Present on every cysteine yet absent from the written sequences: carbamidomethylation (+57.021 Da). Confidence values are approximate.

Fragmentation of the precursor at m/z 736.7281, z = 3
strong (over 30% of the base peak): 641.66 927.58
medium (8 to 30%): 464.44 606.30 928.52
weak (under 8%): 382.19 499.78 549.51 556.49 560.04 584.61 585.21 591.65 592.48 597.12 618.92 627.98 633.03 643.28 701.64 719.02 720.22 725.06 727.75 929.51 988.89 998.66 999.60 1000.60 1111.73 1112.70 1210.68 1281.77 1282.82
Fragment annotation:
927.58	y7
464.44	y7++
549.51	y9++ +GI
1210.68	y10 +L
606.30	y10++
998.66	b9
1111.73	b10 +L
585.21	b11++ +G
1281.77	b12 +I
641.66	b12++
928.52	y7 isotope
999.60	b9 isotope
1282.82	b12 isotope
Top hit: NVVVDTLKELGIEQ[Deamidated]M[Oxidation]VFTR (30%) / NVVVDTLKELGIEQM[Oxidation]VFTR as its M+1 isotope (10%)
Measured neutral mass: 2207.162 Da

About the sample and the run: Proteolysis: trypsin. The measurements used Orbitrap Exploris 480 as the mass spectrometer and CID for fragmentation. Fragment masses are of low resolution, good to about 0.5 m/z.